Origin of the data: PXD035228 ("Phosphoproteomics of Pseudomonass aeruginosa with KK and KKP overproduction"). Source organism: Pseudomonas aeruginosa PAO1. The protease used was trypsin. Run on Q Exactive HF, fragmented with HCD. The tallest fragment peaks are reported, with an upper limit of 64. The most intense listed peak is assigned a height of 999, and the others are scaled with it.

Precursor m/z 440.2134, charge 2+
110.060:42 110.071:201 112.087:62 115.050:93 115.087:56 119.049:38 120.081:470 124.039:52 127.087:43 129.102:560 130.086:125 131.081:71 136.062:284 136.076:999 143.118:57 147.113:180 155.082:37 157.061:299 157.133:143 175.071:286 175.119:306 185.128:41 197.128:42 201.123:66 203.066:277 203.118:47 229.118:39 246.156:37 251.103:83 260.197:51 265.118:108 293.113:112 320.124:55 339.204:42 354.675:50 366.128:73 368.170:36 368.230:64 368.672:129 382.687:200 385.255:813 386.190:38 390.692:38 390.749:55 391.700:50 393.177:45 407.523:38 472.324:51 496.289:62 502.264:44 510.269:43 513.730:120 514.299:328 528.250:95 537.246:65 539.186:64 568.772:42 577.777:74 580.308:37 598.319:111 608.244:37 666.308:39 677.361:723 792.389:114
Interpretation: SDYEPLR
Reliability: 0.95
Modifications: none
Formula: C38H58N10O14
Precursor error: -1.3 ppm
Share of listed intensity explained: 48%
Bond coverage: 5 of 6
Species: Pseudomonas aeruginosa
Order not shown by the fragments: P5-L6
Peak labels:
m/z 175.119: y1
m/z 385.255: y3
m/z 514.299: y4
m/z 677.361: y5
m/z 792.389: y6
m/z 203.066: b2
m/z 366.128: b3
m/z 368.230: y3-17
m/z 496.289: y4-18
m/z 175.071: a2
m/z 265.118: YE-28 internal
m/z 293.113: YE internal
m/z 112.087: Imm-R-17
m/z 136.076: Imm-Y